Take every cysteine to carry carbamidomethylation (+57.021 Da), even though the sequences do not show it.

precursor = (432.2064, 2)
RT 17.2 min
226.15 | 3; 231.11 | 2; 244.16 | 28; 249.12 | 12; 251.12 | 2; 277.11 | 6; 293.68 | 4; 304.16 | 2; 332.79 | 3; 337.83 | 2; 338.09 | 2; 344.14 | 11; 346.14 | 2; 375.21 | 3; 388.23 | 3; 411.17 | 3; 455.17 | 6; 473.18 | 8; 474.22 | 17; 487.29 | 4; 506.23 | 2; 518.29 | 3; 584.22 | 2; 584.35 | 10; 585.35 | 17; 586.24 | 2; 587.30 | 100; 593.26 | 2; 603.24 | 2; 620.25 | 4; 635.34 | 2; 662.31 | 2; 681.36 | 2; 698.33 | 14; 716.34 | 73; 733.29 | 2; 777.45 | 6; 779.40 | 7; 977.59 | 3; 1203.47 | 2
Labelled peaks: 474.22 is y4, 587.30 is y5, 716.34 is y6, 277.11 is b2, 620.25 is b5, 226.15 is y2-H2O, 698.33 is y6-H2O, 249.12 is a2, 344.14 is IDD internal, 473.18 is EIDD internal
Call: FEIDDPK
Confidence: 98%
Modifications: none | Calculated monoisotopic mass: 862.4072 Da | Precursor mass error: -10.4 ppm | Share of listed intensity explained: 66% | Source protein: Nap family protein (PDIGIT_LOCUS2735, A0A9W4U4G3) | Residues whose order the peaks leave open: P6-K7

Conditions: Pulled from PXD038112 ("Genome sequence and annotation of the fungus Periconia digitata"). The sample is from Periconia digitata. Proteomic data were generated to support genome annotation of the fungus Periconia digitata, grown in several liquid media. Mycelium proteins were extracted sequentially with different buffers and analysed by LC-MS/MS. Recorded for this sample: strain: Y3 (CNCM I-4278); material: mycelium. Proteins were digested with trypsin. Acquired on timsTOF Pro.